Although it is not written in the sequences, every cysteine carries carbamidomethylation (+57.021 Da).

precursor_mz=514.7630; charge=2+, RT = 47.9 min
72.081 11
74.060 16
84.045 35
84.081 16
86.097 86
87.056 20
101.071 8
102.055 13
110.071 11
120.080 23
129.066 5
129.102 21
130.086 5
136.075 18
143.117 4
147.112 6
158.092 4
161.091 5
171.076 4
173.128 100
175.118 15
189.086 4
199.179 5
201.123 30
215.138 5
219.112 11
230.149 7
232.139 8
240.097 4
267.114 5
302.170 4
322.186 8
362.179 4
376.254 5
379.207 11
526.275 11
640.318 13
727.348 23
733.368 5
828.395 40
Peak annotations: 173.13 is a_2 | 86.10 is imm(L/I) | 828.40 is y_7 | 201.12 is b_2 | 120.08 is imm(F) | 727.35 is y_6 | 87.06 is imm(N) | 74.06 is imm(T) | 175.12 is y_1 | 640.32 is y_5 | 526.28 is y_4 | 379.21 is y_3 | 232.14 is y_2 | 215.14 is internal LT | 161.09 is internal TS-CO | 158.09 is y_1-NH3 | 362.18 is y_3-NH3 | 171.08 is internal TS-H2O | 189.09 is internal TS | 302.17 is b_3
Best match: SLTSNFFGR
Certainty: 99%
PTMs: none | Theoretical neutral mass: 1027.5087 Da | Share of listed intensity explained: 67% | Cleavages seen: 7 of 8 | Taxon: Phaeodactylum tricornutum | Neutral mass: 1027.511 Da | Order taken from the database: S1-L2

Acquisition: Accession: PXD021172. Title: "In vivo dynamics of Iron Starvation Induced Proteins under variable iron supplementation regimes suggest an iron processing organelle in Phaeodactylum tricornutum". Organism(s): Phaeodactylum tricornutum. Experimental condition: material: cells. Enzyme used for proteolysis: trypsin. Acquired on Q Exactive Plus.